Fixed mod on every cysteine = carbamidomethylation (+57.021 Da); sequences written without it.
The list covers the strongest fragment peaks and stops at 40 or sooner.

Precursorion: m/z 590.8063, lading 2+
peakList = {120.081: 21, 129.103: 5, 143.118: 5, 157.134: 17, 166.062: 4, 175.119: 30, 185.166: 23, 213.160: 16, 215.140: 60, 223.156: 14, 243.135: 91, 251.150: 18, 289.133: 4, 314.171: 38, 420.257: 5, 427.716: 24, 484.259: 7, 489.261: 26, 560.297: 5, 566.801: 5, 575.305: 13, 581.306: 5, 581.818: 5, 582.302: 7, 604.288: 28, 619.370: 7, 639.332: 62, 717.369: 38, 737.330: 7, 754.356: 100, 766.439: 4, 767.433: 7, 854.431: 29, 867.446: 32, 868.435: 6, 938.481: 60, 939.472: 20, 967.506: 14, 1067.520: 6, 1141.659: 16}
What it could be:
1. LEAIN[+0.9840]GLYMR - 99%
PTMs: deamidation on N5
Molecular formula: C52H85N13O16S
Precursor error: +1.9 ppm
Bonds covered: 7 of 9
Protein match: Glutamate--tRNA ligase 2 (gltX2, Q57CZ2)
Position in protein: 306-315
Protein's organism: Brucella abortus
Measured neutral mass: 1179.598 Da
Residues the ladder does not order: L7-M9
Fragment annotation: 754.356 y6 | 243.135 b2 | 639.332 y5 | 938.481 y8 | 215.140 a2 | 314.171 b3 | 867.446 y7 | 175.119 y1 | 582.302 y4 | 737.330 y6-NH3 | 1067.520 y9 | 289.133 y2-NH3

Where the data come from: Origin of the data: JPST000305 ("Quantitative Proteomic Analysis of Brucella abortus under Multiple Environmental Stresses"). The sample was sourced from Brucella abortus. Cleavage enzyme: trypsin. Instrument: Q Exactive.